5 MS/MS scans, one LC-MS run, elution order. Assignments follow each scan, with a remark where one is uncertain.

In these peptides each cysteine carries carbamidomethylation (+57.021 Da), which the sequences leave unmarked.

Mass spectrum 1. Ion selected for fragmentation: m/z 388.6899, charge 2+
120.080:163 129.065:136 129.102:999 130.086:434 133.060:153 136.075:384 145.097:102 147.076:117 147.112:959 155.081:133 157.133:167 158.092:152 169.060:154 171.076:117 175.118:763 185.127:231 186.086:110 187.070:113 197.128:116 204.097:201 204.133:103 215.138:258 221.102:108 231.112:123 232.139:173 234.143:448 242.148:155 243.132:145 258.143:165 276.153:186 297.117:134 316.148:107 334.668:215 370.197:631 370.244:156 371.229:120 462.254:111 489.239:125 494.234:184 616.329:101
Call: EGQDISK
Conf.: 75%
Neutral mass: 775.365 Da
Annotated peaks: 147.11 (y1), 234.14 (y2), 462.25 (y4), 187.07 (b2), 129.10 (y1-H2O), 130.09 (y1-NH3), 169.06 (b2-H2O), 297.12 (b3-H2O), 316.15 (DIS internal)

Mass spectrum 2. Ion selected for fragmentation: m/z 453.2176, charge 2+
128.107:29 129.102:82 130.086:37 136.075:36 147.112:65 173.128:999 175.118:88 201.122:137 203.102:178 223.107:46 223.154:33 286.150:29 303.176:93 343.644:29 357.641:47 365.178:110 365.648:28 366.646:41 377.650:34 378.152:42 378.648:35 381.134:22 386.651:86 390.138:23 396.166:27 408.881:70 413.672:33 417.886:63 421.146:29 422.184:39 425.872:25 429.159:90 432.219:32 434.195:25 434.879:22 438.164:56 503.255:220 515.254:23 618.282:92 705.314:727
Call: no peptide assigned
Neutral mass: 904.421 Da

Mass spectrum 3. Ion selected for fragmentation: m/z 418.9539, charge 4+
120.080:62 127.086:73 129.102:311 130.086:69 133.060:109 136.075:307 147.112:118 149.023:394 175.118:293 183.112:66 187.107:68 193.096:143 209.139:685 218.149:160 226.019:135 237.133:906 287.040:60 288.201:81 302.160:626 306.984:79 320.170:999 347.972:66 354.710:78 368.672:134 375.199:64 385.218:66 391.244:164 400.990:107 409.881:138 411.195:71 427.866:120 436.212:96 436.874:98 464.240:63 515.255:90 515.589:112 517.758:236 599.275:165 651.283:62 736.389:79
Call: (+42.01)-SVRYSSSKHYSSSR
Conf.: 90%
Backbone bonds with an ion: 6 of 13
Taxon: Homo sapiens
Neutral mass: 1671.786 Da
Order taken from the database: V2-R3, Y4-K8
Annotated peaks: 175.12 (y1), 436.21 (y4), 599.28 (y5), 368.67 (y6 2+), 515.26 (y13 3+), 385.22 (b3), 136.08 (imm Y), 515.59 (y13 3+ iso1)

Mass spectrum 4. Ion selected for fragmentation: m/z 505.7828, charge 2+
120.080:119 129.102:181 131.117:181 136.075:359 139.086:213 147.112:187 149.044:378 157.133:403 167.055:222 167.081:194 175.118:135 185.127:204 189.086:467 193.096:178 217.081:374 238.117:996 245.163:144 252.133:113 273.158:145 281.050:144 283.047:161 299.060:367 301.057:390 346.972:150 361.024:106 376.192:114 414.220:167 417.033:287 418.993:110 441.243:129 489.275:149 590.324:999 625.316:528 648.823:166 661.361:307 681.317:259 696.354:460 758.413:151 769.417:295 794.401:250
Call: LQGEISHVK
Conf.: 30%
Neutral mass: 1009.551 Da
Annotated peaks: 147.11 (y1), 769.42 (y7), 129.10 (y1-H2O)

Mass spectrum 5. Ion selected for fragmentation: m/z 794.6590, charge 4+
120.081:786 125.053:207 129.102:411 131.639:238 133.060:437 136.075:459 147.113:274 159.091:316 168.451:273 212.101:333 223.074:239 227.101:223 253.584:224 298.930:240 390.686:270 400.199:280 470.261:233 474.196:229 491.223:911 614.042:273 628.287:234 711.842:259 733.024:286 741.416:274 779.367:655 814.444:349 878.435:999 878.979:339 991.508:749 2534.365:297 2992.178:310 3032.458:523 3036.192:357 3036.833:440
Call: no peptide assigned
Neutral mass: 3174.607 Da

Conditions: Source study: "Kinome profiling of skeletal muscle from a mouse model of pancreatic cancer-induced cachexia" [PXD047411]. Biological source: Mus musculus. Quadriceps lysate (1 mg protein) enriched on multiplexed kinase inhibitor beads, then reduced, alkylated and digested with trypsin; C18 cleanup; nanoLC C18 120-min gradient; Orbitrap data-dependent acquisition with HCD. Experimental condition: strain: C57BL/6J; material: quadriceps muscle; extract: multiplexed kinase inhibitor bead enrichment. Enzyme: trypsin. Peptides were fragmented with HCD and the spectra were recorded on Q Exactive HF.